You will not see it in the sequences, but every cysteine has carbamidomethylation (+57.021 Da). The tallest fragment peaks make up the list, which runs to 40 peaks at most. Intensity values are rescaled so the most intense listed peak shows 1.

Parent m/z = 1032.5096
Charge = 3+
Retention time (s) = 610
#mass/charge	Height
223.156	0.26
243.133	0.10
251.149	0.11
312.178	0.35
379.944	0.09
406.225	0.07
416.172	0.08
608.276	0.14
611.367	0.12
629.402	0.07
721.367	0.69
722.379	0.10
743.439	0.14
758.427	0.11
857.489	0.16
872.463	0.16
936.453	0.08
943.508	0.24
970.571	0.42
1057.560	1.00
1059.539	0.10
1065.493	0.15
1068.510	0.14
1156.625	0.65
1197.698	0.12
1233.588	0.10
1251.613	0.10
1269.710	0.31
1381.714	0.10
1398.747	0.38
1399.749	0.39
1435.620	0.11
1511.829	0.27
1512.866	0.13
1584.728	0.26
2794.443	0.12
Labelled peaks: 312.178 y2 +HR | 611.367 y5 +SLV | 758.427 y6 +F | 872.463 y7 +N | 943.508 y8 +A | 1057.560 y9 +N | 1156.625 y10 +V | 1269.710 y11 +I | 1398.747 y12 +E | 1511.829 y13 +I | 251.149 b2 +HI | 608.276 b5 +DNQ | 721.367 b6 +I | 936.453 b8 +SQ | 1065.493 b9 +E | 1251.613 b11 +SV | 1381.714 y12-17 | 1233.588 b11-18 | 1435.620 b13-18 | 1068.510 b19-17^2 | 223.156 a2 | 243.133 int IE | 1399.749 y12 iso1
Possible sequences:
1) HIDNQISQESVDSMIEIVNANFSLVHR	near certain
Monoisotopic mass: 3094.5142 Da; Mass error: -2.3 ppm; Bond coverage: 16 of 26; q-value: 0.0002; Observed mass: 3094.507 Da; Stretches of unproven order: H1-I2, D3-Q5, S7-Q8, S10-V11, D12-M14, S23-V25, H26-R27

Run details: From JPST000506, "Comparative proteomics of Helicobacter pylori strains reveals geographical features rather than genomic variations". Experimental condition: organism: Helicobacter pylori. Protease: trypsin.